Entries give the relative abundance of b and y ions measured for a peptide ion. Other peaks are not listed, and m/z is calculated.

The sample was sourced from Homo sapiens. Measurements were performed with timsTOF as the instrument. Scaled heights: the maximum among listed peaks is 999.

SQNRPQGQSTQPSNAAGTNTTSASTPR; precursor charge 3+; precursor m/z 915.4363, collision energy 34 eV
```text
- {272.172, 345} (y2)
- {373.219, 482} (y3)
- {460.251, 547} (y4)
- {542.760, 999} (b10 2+)
- {546.768, 820} (y11 2+)
- {606.789, 458} (b11 2+)
- {711.353, 369} (b6)
- {719.368, 791} (y7)
- {755.853, 731} (b14 2+)
- {766.869, 833} (y16 2+)
- {768.375, 274} (b7)
- {791.372, 410} (b15 2+)
- {826.890, 291} (b16 2+)
- {896.433, 268} (b8)
- {905.925, 309} (b18 2+)
- {934.459, 309} (y9)
- {1013.470, 672} (b20 2+)
- {1017.478, 559} (y21 2+)
- {1035.506, 470} (y10)
- {1063.994, 238} (b21 2+)
- {1092.528, 636} (y11)
- {1107.510, 262} (b22 2+)
- {1130.033, 577} (y23 2+)
- {1143.029, 297} (b23 2+)
- {1163.565, 345} (y12)
- {1212.572, 232} (b11)
- {1234.602, 339} (y13)
- {1532.730, 220} (y16)
- {1581.736, 190} (b15)
```

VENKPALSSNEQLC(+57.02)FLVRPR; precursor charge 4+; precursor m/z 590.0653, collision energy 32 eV
```text
- {229.118, 754} (b2)
- {272.172, 390} (y2)
- {343.161, 415} (b3)
- {394.250, 735} (y6 2+)
- {420.235, 999} (b8 2+)
- {428.273, 892} (y3)
- {463.751, 817} (b9 2+)
- {471.256, 402} (b4)
- {474.266, 672} (y7 2+)
- {527.341, 264} (y4)
- {530.808, 534} (y8 2+)
- {594.837, 766} (y9 2+)
- {639.346, 829} (b6)
- {640.425, 258} (y5)
- {659.358, 258} (y10 2+)
- {716.380, 597} (y11 2+)
- {752.430, 540} (b7)
- {759.896, 729} (y12 2+)
- {785.880, 528} (b14 2+)
- {787.494, 289} (y6)
- {803.412, 308} (y13 2+)
- {839.462, 408} (b8)
- {859.414, 232} (b15 2+)
- {895.473, 276} (y15 2+)
- {926.494, 415} (b9)
- {943.999, 980} (y16 2+)
- {947.524, 427} (y7)
- {1040.537, 390} (b10)
- {1043.541, 333} (b18 2+)
- {1060.608, 616} (y8)
- {1169.580, 251} (b11)
- {1188.667, 258} (y9)
```

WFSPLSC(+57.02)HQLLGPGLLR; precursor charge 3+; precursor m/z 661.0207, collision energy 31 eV
```text
- {278.184, 507} (y5 2+)
- {334.155, 423} (b2)
- {421.187, 365} (b3)
- {458.309, 613} (y4)
- {555.361, 296} (y5)
- {612.383, 470} (y6)
- {632.353, 592} (y11 2+)
- {675.869, 729} (y12 2+)
- {713.850, 439} (b12 2+)
- {725.467, 164} (y7)
- {762.377, 328} (b13 2+)
- {780.938, 999} (y14 2+)
- {824.454, 983} (y15 2+)
- {838.551, 164} (y8)
- {897.988, 444} (y16 2+)
- {966.609, 344} (y9)
- {1263.699, 418} (y11)
- {1350.731, 132} (y12)
```

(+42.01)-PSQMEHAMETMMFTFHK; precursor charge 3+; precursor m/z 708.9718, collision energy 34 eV
```text
- {284.172, 261} (y2)
- {355.161, 308} (b3)
- {376.655, 734} (b6 2+)
- {412.174, 881} (b7 2+)
- {431.240, 434} (y3)
- {471.222, 603} (y7 2+)
- {477.694, 219} (b8 2+)
- {486.202, 337} (b4)
- {521.746, 417} (y8 2+)
- {532.288, 333} (y4)
- {542.215, 573} (b9 2+)
- {586.267, 476} (y9 2+)
- {592.739, 999} (b10 2+)
- {615.244, 202} (b5)
- {651.788, 341} (y10 2+)
- {658.259, 539} (b11 2+)
- {679.356, 599} (y5)
- {723.780, 282} (b12 2+)
- {752.303, 396} (b6)
- {755.836, 316} (y12 2+)
- {810.397, 708} (y6)
- {820.357, 379} (y13 2+)
- {823.340, 287} (b7)
- {847.838, 325} (b14 2+)
- {885.877, 367} (y14 2+)
- {941.437, 712} (y7)
- {949.906, 299} (y15 2+)
- {954.381, 497} (b8)
- {989.901, 299} (b16 2+)
- {993.422, 552} (y16 2+)
- {1042.485, 287} (y8)
- {1083.423, 211} (b9)
- {1171.527, 143} (y9)
- {1184.471, 211} (b10)
- {1302.568, 190} (y10)
- {1315.512, 194} (b11)
- {1373.605, 291} (y11)
- {1446.552, 160} (b12)
- {1593.620, 148} (b13)
```